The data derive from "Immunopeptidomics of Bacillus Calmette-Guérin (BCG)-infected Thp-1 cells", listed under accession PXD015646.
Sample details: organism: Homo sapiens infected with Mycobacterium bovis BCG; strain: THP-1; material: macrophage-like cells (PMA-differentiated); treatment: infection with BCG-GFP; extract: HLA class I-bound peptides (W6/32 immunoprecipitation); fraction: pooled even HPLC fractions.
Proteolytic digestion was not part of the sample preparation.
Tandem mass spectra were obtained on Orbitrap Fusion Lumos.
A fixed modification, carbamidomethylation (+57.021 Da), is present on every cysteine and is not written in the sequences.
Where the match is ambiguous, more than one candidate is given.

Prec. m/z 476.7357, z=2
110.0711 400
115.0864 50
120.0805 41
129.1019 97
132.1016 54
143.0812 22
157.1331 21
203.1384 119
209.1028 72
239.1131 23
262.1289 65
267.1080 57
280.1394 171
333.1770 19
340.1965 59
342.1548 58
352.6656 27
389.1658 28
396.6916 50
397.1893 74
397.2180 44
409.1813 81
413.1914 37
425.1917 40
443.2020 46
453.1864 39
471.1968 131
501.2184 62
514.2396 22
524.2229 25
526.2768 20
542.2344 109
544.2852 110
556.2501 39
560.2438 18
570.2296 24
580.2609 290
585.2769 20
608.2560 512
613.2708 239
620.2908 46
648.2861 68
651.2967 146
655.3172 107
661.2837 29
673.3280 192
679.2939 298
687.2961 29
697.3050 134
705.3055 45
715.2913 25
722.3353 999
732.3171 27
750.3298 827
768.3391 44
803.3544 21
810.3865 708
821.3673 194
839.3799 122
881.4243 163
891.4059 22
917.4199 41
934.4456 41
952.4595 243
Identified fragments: y1+ +L = 132.1016 | y2+ +A = 203.1384 | y3+ +H = 340.1965 | y4+ +G = 397.2180 | y5+ +F = 544.2852 | y6+ +E = 673.3280 | y7+ +H = 810.3865 | y8+ +A = 881.4243 | b2+ +AA = 143.0812 | b3+ +H = 280.1394 | b4+ +E = 409.1813 | b5+ +F = 556.2501 | b6+ +G = 613.2708 | b7+ +H = 750.3298 | b8+ +A = 821.3673 | y6-H2O+ = 655.3172 | y7-H2O++ = 396.6916 | b3-H2O+ = 262.1289 | b7-H2O+ = 732.3171 | b8-H2O+ = 803.3544 | a2+ = 115.0864 | a6+ = 585.2769 | a7+ = 722.3353 | parent+ = 952.4595 | int. AH = 209.1028 | int. HE-CO = 239.1131 | int. HE = 267.1080 | int. FGH = 342.1548 | int. FGHA = 413.1914 | int. HEFG = 471.1968 | H immonium = 110.0711 | F immonium = 120.0805
Matches: {"AAHEFGHAL": 0.99}
Modified residues: none; Chemical formula: C43H61N13O12; Theoretical neutral mass: 951.4563 Da; Mass error: +0.6 ppm; Share of listed intensity explained: 68%; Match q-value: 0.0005; Order not shown by the fragments: none